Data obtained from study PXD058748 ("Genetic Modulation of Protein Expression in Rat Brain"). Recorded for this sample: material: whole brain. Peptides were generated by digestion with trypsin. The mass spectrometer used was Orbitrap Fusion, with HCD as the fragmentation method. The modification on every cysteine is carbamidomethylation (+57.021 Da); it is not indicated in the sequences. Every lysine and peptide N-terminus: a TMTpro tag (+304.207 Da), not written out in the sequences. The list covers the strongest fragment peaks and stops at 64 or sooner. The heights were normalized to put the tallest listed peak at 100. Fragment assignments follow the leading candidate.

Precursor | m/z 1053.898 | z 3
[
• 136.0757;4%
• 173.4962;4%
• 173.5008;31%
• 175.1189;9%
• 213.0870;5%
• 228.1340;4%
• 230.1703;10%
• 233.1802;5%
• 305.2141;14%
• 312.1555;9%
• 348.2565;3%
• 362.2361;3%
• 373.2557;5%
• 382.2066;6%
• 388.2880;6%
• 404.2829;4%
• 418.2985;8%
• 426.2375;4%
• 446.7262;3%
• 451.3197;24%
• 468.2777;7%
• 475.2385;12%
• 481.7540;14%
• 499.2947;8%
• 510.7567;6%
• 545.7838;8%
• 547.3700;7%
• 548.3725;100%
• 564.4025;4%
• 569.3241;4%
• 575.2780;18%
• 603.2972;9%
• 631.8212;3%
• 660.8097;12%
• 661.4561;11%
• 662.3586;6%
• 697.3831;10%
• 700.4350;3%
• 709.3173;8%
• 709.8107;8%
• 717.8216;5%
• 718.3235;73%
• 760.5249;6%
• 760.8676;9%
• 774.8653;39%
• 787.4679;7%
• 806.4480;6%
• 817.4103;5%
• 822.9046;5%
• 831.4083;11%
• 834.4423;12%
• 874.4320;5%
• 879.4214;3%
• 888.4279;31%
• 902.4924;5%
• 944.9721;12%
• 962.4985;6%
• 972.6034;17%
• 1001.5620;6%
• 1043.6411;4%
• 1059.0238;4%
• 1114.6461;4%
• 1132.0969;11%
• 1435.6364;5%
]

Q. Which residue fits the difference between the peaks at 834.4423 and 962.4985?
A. A residue mass of 128.0586, that of glutamine (Q), matches the observed gap of 128.0562.

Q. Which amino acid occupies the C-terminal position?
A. K, that is, lysine.

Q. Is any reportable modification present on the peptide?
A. None.

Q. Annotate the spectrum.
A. 136.08 immonium Y; 213.09 PD internal; 228.13 LN internal; 305.21 tag ion; 312.16 PDV internal; 451.32 y1; 468.28 b1; 481.75 b5++; 545.78 b6++; 548.37 y2; 569.32 b2; 603.30 b7++; 660.81 b8++; 661.46 y3; 697.38 b3; 709.32 b9-H2O++; 709.81 b9-NH3++; 718.32 b9++; 760.52 y4; 774.87 b10++; 806.45 a4; 817.41 b4-NH3; 831.41 b11++; 834.44 b4; 879.42 b12-H2O++; 888.43 b12++; 944.97 b13++; 962.50 b5; 972.60 y6; 1043.64 y7; 1059.02 b15++; 1435.64 b9

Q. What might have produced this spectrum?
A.
#1 YTQHQQDDDLLNLIDAPDVLPK, 0.99

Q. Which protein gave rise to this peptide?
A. Rhophilin-2 (Rhpn2, D4A8N7), residues 457 to 478.

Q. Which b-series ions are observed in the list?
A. b1, b2, b3, b4, b5, b6, b7, b8, b9, b10, b11, b12, b13 and b15.